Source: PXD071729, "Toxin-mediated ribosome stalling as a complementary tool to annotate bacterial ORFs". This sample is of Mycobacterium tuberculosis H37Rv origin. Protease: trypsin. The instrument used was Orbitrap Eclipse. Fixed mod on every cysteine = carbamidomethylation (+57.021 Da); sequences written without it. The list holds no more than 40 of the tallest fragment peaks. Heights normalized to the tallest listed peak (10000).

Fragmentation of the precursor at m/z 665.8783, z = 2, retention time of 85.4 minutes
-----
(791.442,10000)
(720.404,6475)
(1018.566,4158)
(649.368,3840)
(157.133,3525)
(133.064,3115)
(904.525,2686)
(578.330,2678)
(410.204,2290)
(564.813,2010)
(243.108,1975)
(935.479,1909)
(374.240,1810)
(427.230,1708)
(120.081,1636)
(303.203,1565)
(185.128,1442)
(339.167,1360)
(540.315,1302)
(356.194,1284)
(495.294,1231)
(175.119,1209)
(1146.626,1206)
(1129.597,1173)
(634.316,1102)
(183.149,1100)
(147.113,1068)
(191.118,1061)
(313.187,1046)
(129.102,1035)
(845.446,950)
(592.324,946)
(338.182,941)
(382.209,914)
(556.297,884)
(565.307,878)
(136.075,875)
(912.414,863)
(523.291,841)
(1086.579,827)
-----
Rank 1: ALQNLAAAGFAGVK 0.99
PTMs: none; Elemental formula: C60H99N17O17; Cleavages seen: 10 of 13; Protein's organism: Mycobacterium tuberculosis; Order not shown by the fragments: A1-L2, G9-F10, G12-V13
What each peak is: imm. F at 120.081; y1-H2O at 129.102; y1 at 147.113; a2 at 157.133; b2 at 185.128; int. QN at 243.108; y3 at 303.203; b3 at 313.187; int. LQN at 356.194; y4 at 374.240; b4-NH3 at 410.204; b4 at 427.230; b5-NH3 at 523.291; b5 at 540.315; y12-NH3++ at 565.307; y6 at 578.330; y7 at 649.368; y8 at 720.404; y9 at 791.442; y10 at 904.525; y11 at 1018.566; y12-NH3 at 1129.597; y12 at 1146.626